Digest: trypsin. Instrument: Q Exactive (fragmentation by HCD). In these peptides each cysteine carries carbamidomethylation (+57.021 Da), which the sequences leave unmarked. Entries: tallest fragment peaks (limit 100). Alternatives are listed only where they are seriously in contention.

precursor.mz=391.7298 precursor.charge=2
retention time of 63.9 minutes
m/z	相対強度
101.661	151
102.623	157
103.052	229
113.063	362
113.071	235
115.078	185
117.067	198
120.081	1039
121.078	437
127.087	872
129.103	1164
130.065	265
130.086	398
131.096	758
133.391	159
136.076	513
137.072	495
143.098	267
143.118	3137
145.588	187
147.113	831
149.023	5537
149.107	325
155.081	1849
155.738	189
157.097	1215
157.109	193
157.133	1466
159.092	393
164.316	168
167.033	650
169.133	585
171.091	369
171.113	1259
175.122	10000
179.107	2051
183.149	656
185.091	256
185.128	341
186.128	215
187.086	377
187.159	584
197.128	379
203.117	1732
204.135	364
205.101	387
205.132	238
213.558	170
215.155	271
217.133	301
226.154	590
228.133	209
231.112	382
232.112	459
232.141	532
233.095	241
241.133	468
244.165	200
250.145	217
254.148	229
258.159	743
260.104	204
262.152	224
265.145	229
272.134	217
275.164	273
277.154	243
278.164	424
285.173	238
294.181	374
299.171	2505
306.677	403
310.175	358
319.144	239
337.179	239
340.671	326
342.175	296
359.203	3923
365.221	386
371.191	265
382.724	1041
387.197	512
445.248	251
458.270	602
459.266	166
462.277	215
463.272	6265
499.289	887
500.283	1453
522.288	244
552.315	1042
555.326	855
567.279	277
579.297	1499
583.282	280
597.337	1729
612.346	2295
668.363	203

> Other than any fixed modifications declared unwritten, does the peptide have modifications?
The answer is no.

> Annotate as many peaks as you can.
175.12: y1
262.15: y2
359.20: y3
458.27: y4
555.33: y5
278.16: y5^2+
612.35: y6
306.68: y6^2+
171.11: b2
228.13: b3
157.11: y1-H2O
342.18: y3-NH3
143.12: a2
382.72: precursor-H2O^2+
254.15: internal-GPV
294.18: internal-PVP

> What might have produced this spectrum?
GLGPVPSR
P(correct): 0.99

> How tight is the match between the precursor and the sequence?
m/z (calc) = 391.7296; error = +0.5 ppm.

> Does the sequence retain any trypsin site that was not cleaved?
None.

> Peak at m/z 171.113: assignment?
The ion b2 accounts for m/z 171.113: the first 2 residues (GL), charge 1+.

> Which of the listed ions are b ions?
b2 and b3.